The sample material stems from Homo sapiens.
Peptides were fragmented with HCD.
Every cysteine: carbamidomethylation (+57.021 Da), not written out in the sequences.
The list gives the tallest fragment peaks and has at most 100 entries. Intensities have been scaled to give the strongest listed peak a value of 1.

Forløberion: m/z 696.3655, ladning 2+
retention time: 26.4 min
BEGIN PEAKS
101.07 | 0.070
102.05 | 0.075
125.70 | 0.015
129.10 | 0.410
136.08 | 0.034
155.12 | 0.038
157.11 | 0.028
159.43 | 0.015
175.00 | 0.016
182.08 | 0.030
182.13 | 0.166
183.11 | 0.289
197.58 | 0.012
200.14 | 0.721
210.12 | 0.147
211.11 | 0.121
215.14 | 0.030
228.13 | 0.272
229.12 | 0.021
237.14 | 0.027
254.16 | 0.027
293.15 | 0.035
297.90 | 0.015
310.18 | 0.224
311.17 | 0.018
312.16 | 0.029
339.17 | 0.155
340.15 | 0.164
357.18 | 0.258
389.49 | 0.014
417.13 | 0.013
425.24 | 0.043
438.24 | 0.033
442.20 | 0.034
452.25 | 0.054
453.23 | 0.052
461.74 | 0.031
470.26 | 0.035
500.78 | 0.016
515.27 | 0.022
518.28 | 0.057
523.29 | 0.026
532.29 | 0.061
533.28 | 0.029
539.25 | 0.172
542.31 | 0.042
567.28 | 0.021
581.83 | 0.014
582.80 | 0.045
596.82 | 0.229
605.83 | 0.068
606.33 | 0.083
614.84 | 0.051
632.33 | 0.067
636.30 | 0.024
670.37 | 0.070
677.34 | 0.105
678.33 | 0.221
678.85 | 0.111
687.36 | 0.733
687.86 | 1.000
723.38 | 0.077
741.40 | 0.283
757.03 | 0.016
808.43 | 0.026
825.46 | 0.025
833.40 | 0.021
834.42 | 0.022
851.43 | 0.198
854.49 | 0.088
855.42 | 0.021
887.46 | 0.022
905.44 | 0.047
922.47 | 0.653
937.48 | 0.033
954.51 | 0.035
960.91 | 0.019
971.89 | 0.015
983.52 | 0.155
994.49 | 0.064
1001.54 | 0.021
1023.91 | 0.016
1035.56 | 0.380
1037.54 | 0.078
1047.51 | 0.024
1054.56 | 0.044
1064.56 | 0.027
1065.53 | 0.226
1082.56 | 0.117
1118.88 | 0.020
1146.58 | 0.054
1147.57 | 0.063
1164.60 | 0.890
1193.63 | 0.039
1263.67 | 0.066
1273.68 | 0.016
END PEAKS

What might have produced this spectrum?
1. QVEIAQREGAKY | confident, 99%

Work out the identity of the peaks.
y1 = 182.08; y2 = 310.18; y4 = 438.24; y5 = 567.28; y6 = 723.38; y7 = 851.43; y8 = 922.47; y8(2+) = 461.74; y9 = 1035.56; y9(2+) = 518.28; y10 = 1164.60; y10(2+) = 582.80; y11 = 1263.67; y11(2+) = 632.33; b2 = 228.13; b3 = 357.18; b4 = 470.26; b7 = 825.46; b8 = 954.51; b10 = 1082.56; b11(2+) = 605.83; y2-NH3 = 293.15; y7-NH3 = 834.42; y8-NH3 = 905.44; y10-H2O = 1146.58; y10-NH3 = 1147.57; b2-H2O = 210.12; b2-NH3 = 211.11; b3-H2O = 339.17; b3-NH3 = 340.15; b4-H2O = 452.25; b4-NH3 = 453.23; b5-H2O = 523.29; b7-NH3 = 808.43; b8-NH3 = 937.48; b9-NH3 = 994.49; b10-NH3 = 1065.53; b11-NH3 = 1193.63; b11-H2O(2+) = 596.82; a1 = 101.07; a2 = 200.14; a10 = 1054.56; precursor-H2O(2+) = 687.36; precursor-NH3(2+) = 687.86; immonium E = 102.05; immonium Y = 136.08; b11(2+) 13C = 606.33

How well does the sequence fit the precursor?
The calculated value is m/z 696.3675, and the resulting error is -2.9 ppm.

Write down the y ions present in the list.
y1, y2, y4, y5, y6, y7, y8, y9, y10 and y11.

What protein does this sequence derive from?
Argininosuccinate synthase (ASS1, P00966), residues 102 to 113.

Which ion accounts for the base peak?
For m/z 687.86, the assignment is precursor-NH3(2+): the whole peptide after loss of ammonia.